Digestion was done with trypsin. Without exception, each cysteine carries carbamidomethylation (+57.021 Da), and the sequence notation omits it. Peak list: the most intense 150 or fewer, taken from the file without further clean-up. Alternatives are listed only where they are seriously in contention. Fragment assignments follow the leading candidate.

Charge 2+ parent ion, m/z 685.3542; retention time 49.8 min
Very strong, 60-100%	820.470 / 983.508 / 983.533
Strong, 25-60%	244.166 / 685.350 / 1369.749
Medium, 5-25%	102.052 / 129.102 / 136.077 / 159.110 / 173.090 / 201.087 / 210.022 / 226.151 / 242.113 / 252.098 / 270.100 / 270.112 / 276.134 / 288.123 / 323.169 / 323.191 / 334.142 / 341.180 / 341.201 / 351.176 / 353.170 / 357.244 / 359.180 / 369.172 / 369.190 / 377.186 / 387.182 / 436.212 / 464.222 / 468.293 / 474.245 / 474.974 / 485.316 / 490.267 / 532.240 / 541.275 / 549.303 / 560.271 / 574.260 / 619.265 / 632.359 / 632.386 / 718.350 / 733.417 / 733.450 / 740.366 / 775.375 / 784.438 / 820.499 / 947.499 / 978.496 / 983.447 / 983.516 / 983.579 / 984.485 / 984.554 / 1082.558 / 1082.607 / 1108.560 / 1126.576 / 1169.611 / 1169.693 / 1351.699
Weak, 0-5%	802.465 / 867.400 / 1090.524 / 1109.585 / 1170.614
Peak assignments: y1-H2O at 129.102, Y immonium at 136.077, a2 at 173.090, b2 at 201.087, y2 at 244.166, b3-H2O at 270.112, b3 at 288.123, y3 at 357.244, b4-H2O at 369.172, b4 at 387.182, y4 at 485.316, int TFQL at 490.267, b5-H2O at 532.240, b6-H2O at 619.265, y5 at 632.386, precursor²⁺ at 685.350, y6 at 733.417, y7 at 820.470, b8-H2O at 867.400, y8 at 983.516, y9 at 1082.607, y10 at 1169.611, y10+i at 1170.614
Match: EASVYSTFQLPK
Confidence: 99%
Modifications: none
Calculated monoisotopic mass: 1368.6925 Da
Mass error: +1.0 ppm
Precursor neutral mass: 1368.694 Da